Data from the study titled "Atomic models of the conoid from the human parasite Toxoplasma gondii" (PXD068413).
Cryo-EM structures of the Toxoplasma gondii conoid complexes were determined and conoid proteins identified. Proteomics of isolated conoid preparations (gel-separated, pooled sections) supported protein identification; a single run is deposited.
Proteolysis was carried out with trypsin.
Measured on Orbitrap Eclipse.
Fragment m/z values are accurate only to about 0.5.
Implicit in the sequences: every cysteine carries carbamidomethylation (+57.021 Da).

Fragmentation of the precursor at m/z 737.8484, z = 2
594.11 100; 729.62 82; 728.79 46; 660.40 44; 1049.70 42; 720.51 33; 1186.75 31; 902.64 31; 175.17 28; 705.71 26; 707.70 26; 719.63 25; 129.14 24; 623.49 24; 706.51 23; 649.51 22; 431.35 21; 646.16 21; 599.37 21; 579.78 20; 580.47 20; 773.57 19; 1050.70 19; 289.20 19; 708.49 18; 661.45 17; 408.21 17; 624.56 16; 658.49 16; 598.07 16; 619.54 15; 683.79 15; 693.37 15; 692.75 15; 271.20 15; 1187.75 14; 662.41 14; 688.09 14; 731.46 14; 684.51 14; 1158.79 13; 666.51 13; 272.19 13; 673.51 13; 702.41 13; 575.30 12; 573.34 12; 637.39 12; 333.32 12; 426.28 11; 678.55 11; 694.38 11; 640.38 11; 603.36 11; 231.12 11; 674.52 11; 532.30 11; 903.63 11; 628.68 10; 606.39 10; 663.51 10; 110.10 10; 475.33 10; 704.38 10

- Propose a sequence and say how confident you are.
  AASSPENSAGAAGTQR (confidence 99%)

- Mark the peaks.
  175.17 -> y1 | 289.20 -> a4 | 532.30 -> y5 | 579.78 -> y12 2+ | 603.36 -> y6 | 623.49 -> y13 2+ | 640.38 -> b7-NH3 | 660.40 -> y7 | 661.45 -> y7 isotope | 702.41 -> y15 2+ | 728.79 -> precursor-H2O 2+ | 731.46 -> y8 | 1158.79 -> y12

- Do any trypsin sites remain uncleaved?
  There are none.